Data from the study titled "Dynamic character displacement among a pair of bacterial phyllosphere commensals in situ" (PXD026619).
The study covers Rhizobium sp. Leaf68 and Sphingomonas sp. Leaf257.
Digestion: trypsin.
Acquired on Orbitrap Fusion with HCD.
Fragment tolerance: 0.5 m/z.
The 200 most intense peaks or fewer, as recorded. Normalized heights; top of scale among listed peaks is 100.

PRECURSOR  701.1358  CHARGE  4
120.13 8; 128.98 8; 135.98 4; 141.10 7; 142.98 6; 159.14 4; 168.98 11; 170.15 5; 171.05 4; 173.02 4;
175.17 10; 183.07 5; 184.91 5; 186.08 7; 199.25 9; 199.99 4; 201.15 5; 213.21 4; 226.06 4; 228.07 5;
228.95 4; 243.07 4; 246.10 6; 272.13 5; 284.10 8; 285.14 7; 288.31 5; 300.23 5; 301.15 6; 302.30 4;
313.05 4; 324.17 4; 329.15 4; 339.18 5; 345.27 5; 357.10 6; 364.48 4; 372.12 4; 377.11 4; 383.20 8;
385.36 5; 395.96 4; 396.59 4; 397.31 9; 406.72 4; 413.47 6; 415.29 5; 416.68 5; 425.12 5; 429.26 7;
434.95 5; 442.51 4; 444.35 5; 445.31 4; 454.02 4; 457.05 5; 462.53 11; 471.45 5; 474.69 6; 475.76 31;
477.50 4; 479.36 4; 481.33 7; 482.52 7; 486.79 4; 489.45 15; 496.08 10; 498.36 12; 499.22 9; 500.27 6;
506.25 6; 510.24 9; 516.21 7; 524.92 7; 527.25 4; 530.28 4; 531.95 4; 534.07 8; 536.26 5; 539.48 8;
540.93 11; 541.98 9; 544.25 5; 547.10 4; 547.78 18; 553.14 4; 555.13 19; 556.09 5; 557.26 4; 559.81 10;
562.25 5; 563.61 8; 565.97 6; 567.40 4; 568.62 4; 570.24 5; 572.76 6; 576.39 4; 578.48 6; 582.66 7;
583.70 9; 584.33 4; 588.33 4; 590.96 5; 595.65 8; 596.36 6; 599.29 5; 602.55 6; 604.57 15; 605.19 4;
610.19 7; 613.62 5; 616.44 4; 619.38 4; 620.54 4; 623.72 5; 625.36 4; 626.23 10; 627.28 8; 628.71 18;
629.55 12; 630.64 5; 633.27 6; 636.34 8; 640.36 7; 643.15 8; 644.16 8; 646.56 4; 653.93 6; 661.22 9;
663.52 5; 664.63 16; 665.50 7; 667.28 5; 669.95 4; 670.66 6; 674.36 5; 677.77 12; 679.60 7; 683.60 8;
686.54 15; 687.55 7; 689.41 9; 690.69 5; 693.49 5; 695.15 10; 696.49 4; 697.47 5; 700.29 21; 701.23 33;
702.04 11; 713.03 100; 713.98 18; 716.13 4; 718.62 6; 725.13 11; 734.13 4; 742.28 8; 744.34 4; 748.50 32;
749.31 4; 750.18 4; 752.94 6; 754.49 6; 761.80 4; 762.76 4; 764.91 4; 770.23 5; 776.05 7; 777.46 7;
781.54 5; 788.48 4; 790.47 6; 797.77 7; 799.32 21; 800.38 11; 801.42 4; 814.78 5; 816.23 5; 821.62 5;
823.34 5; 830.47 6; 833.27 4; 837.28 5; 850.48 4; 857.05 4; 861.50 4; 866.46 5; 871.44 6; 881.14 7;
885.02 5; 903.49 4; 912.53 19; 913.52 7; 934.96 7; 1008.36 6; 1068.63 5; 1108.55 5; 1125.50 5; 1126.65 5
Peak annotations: y1 +R = 175.17, y7 = 799.32, y8 +I = 912.53, y10 +GV = 1068.63, y11(2+) +G = 563.61, y13(2+) +AM = 664.63, y14(2+) +P = 713.03, y15(2+) +A = 748.50, b4 = 397.31, b5 +I = 510.24, b11(2+) = 555.13, b12(2+) +V = 604.57, b14(2+) +VA = 689.41, y5-NH3 = 626.23, y14(3+) or b9(2+) = 475.76, y7 iso1 = 800.38, y8 iso1 = 913.52
Sequence: IPADIKAQISAVVAPAMGGVIVGHEMAR
Match confidence: 99%
Modifications: none
Molecular formula: C123H209N35O35S2
Theoretical neutral mass: 2800.5092 Da
Precursor mass error: +1.8 ppm
Source protein: Orotate phosphoribosyltransferase (pyrE, A0A147HRQ9)
Residues: 56-83
Residues whose order the peaks leave open: I1-D4, K6-A11, A16-M17, G19-V20, V22-A27